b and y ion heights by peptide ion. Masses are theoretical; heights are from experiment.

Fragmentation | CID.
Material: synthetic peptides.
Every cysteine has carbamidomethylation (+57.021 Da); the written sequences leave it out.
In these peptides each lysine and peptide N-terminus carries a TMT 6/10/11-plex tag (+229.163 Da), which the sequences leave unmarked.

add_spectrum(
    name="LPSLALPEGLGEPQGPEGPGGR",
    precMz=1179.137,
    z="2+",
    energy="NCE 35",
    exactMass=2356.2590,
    peaks=[(343.254, 8, "b1"), (386.215, 1, "y4"), (443.236, 15, "y5"), (527.339, 6, "b3"), (640.423, 16, "b4"), (669.331, 7, "y7"), (711.460, 48, "b5"), (726.353, 12, "y8"), (767.368, 4, "y16 2+"), (823.910, 3, "y17 2+"), (824.544, 62, "b6"), (854.411, 1, "y9"), (951.464, 63, "y10"), (1008.013, 14, "y21 2+"), (1050.640, 14, "b8"), (1080.507, 4, "y11"), (1107.661, 4, "b9"), (1137.528, 19, "y12"), (1220.745, 7, "b10"), (1250.612, 5, "y13"), (1277.767, 3, "b11"), (1307.634, 22, "y14"), (1406.809, 32, "b12"), (1436.676, 4, "y15"), (1533.729, 100, "y16"), (1631.921, 4, "b14"), (1646.813, 14, "y17"), (1688.942, 2, "b15"), (1717.850, 10, "y18"), (1830.934, 1, "y19"), (1915.037, 6, "b17"), (1917.966, 1, "y20")]
)

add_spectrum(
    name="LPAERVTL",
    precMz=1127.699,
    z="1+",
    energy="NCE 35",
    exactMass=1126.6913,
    peaks=[(343.254, 25, "b1"), (440.307, 4, "b2"), (488.319, 73, "y4"), (511.344, 20, "b3"), (617.362, 6, "y5"), (640.387, 44, "b4"), (688.399, 2, "y6"), (785.452, 80, "y7"), (796.488, 100, "b5"), (895.556, 30, "b6"), (996.604, 76, "b7")]
)

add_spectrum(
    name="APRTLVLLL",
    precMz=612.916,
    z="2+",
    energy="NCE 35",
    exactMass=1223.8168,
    peaks=[(245.186, 6, "y2"), (301.207, 9, "b1"), (328.208, 3, "b4 2+"), (384.750, 5, "b5 2+"), (434.284, 22, "b6 2+"), (490.826, 69, "b7 2+"), (547.368, 100, "b8 2+"), (554.361, 2, "b3"), (570.422, 1, "y5"), (768.493, 3, "b5"), (867.561, 15, "b6"), (924.624, 21, "y8"), (980.645, 27, "b7"), (1093.729, 4, "b8")]
)